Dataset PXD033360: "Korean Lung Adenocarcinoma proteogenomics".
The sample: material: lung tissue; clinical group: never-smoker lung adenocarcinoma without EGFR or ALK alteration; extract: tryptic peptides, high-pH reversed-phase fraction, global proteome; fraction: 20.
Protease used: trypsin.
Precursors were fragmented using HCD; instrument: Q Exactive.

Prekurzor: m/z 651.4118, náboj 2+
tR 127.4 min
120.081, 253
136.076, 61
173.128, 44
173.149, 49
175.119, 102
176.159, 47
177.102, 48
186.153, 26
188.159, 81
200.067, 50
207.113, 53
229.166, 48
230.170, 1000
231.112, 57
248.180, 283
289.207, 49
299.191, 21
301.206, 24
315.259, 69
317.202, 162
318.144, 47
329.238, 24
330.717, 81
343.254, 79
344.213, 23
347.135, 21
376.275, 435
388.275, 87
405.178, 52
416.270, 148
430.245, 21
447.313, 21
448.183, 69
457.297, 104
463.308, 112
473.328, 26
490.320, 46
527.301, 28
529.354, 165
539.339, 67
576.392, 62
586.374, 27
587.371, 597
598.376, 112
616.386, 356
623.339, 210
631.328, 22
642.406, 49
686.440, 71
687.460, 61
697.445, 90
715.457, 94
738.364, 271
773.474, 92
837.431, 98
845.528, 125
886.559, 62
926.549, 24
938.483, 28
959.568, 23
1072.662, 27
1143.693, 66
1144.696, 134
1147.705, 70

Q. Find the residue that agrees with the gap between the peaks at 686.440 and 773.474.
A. The observed gap, 87.034, agrees with the residue mass of serine (S), 87.032.

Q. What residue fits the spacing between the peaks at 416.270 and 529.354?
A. The step is 113.084; leucine or isoleucine (L/I) has residue mass 113.084 and matches it.

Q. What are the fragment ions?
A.
- y1 +K(tmt), 376.275
- y2 +N, 490.320
- y3 +P, 587.371
- y4 +V, 686.440
- y5 +S, 773.474
- y6 +L, 886.559
- b1 +(tmt)-S, 317.202
- b2 +V, 416.270
- b3 +L, 529.354
- b4 +S, 616.386
- b5 +V, 715.457
- b7 +PN, 926.549
- b4-H2O, 598.376
- b5-H2O, 697.445
- a1, 289.207
- a2, 388.275
- a5, 687.460
- precursor-H2O++, 642.406
- tag ion, 230.170

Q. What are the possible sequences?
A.
- (tmt)-SVLSVPNK(tmt) - 99%